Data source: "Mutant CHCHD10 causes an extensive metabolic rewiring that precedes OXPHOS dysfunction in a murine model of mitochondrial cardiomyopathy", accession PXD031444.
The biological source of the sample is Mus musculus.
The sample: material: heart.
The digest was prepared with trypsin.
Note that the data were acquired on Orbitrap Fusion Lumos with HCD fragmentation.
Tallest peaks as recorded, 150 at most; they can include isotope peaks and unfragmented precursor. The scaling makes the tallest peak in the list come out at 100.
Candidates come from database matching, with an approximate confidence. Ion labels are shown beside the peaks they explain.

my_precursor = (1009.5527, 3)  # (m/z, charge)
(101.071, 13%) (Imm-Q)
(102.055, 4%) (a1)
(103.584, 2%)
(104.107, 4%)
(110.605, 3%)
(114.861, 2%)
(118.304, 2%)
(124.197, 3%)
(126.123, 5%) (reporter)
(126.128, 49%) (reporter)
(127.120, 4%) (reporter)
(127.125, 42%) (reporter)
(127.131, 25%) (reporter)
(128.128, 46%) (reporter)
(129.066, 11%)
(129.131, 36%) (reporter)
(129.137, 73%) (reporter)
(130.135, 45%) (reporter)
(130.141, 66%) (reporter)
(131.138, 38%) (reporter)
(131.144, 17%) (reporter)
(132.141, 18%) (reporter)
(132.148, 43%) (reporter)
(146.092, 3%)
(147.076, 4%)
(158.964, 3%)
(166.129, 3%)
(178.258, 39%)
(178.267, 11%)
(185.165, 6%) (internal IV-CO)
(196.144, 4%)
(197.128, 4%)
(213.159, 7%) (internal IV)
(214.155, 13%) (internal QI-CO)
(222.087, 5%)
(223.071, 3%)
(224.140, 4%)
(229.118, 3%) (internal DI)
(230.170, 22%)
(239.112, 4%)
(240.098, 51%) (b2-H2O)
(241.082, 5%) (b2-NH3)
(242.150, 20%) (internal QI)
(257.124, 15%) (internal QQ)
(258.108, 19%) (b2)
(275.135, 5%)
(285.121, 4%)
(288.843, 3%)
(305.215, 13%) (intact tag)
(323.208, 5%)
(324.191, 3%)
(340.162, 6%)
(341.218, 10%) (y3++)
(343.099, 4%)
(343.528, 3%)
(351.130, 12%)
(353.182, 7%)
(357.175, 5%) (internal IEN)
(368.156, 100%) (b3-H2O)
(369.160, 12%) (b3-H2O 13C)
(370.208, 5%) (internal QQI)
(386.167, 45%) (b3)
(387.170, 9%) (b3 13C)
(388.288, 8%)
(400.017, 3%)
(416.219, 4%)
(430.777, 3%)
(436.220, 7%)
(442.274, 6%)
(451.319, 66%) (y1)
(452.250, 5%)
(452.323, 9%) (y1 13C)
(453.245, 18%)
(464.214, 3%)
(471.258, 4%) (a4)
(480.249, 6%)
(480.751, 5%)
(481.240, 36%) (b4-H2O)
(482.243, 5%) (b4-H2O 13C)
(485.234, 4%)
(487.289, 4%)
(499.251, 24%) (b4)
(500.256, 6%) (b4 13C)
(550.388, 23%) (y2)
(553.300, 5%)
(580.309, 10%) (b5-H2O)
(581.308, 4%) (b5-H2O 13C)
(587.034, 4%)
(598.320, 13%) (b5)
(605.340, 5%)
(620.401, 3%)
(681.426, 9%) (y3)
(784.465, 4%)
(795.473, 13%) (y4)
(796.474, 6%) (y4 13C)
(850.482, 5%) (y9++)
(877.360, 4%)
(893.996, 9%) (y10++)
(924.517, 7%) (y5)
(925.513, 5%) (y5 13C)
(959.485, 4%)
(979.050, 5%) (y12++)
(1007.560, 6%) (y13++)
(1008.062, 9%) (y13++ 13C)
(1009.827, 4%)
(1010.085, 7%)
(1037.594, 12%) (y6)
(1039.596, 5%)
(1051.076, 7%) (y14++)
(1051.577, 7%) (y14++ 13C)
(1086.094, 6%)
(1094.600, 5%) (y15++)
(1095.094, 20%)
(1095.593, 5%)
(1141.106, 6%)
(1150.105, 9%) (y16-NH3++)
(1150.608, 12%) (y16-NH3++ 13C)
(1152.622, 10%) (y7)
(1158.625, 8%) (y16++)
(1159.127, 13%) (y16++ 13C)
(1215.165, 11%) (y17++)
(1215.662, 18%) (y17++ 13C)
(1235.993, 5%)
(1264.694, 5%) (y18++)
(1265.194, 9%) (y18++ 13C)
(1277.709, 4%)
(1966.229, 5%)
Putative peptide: EQQIVIQSSGGLSK(tmtpro)DDIENMVK(tmtpro) (0.99)
Modifications: a TMTpro tag on K14 and a TMTpro tag on K22
Elemental formula: C117[13C]14H222N30[15N]4O44S
Error: +3.7 ppm
Share of listed intensity explained: 78%
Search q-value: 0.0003
Protein: Stress-70 protein, mitochondrial (Hspa9, P38647)
Location: 542-563
Species: Mus musculus
Neutral mass: 3025.636 Da